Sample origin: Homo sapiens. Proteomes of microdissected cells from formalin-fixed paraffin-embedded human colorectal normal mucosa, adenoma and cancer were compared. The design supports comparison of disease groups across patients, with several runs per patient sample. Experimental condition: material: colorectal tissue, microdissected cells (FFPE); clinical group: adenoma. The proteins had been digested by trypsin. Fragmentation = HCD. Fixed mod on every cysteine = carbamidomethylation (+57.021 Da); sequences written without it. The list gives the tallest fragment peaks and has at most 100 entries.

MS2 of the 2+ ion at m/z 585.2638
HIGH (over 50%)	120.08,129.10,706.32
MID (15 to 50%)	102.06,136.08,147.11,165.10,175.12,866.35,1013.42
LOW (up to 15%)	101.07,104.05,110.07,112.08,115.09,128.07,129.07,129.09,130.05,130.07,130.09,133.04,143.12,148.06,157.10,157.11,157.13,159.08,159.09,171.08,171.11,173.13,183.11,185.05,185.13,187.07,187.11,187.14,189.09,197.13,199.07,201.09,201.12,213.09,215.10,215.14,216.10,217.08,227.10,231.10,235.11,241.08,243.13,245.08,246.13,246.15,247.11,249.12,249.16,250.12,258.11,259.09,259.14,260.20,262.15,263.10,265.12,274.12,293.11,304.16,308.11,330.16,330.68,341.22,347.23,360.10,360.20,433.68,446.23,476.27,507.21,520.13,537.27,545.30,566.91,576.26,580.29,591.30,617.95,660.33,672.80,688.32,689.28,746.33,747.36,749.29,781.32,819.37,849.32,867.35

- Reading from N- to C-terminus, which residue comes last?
  Lysine [K].

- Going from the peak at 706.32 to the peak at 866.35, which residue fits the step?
  Difference 160.03, in line with cysteine (C) with carbamidomethylation (residue mass 160.03).

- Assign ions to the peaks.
  147.11 is y1 +K, 260.20 is y2 +I, 347.23 is y3 +S, 476.27 is y4 +E, 591.30 is y5 +D, 706.32 is y6 +N(deam), 866.35 is y7 +C, 433.68 is y7(2+), 1013.42 is y8 +F, 507.21 is y8(2+), 157.10 is b2 +GV, 304.16 is b3 +F, 130.09 is y1-NH3, 688.32 is y6-H2O, 849.32 is y7-NH3, 129.10 is a2, 576.26 is p-H2O(2+), 173.13 is int SI-CO, 183.11 is int SI-H2O, 189.09 is int ES-CO, 199.07 is int ES-H2O, 201.12 is int SI, 217.08 is int ES, 245.08 is int DE, 308.11 is int FC, 330.16 is int ESI, 360.10 is int N(deam)DE, 520.13 is int CN(deam)DE, 102.06 is imm. E, 120.08 is imm. F, 133.04 is imm. C(cam)

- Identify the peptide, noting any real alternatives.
  * GVFCN(deam)DESIK | probable, 90%

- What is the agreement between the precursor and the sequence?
  The calculated m/z equals 585.2608; accordingly, the error equals +5.1 ppm.

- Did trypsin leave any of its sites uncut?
  None present.

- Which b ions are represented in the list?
  b2 and b3.